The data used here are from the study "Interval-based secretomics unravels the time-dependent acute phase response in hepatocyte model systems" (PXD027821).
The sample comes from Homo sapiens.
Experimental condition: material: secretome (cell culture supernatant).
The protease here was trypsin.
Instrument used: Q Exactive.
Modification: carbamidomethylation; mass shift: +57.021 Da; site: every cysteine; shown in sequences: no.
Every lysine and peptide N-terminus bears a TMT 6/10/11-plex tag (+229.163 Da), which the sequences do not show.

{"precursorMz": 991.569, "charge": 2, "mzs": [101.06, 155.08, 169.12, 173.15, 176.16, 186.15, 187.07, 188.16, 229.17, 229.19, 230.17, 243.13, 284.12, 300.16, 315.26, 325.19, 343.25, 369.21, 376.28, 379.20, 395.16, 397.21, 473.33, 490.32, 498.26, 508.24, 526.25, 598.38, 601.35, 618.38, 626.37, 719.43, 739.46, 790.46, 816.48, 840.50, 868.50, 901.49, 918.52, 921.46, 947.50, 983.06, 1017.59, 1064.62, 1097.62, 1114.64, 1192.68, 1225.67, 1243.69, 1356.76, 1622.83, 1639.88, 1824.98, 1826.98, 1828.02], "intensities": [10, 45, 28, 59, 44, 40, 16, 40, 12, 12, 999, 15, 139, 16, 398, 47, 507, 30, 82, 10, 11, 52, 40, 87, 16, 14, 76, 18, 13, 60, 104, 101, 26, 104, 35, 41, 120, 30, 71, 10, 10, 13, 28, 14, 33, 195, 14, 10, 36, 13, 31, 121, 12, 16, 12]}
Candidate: LPGELEPVQATQNK
Match probability: 0.99
Other possibilities: none in contention
Modified residues: only the fixed ones
Chemical formula: C82[13C]8H150N20[15N]2O27
Calculated monoisotopic mass: 1981.1250 Da
Share of listed intensity explained: 87%
Backbone bonds with an ion: 11 of 13
Observed mass: 1981.123 Da
Assignments:
- y1, 376.28
- y2, 490.32
- y3, 618.38
- y4, 719.43
- y5, 790.46
- y6, 918.52
- y7, 1017.59
- y8, 1114.64
- y9, 1243.69
- y13, 1639.88
- b1, 343.25
- b4, 626.37
- b5, 739.46
- b6, 868.50
- b8, 1064.62
- b9, 1192.68
- y3-NH3, 601.35
- y6-NH3, 901.49
- y8-NH3, 1097.62
- y9-H2O, 1225.67
- a1, 315.26
- a4, 598.38
- a6, 840.50
- parent-NH3^2+, 983.06
- int. PG, 155.08
- int. EL, 243.13
- int. PGE, 284.12
- int. GEL, 300.16
- int. PVQ, 325.19
- int. PGEL, 397.21
- int. PGELE, 526.25
- whole tag, 230.17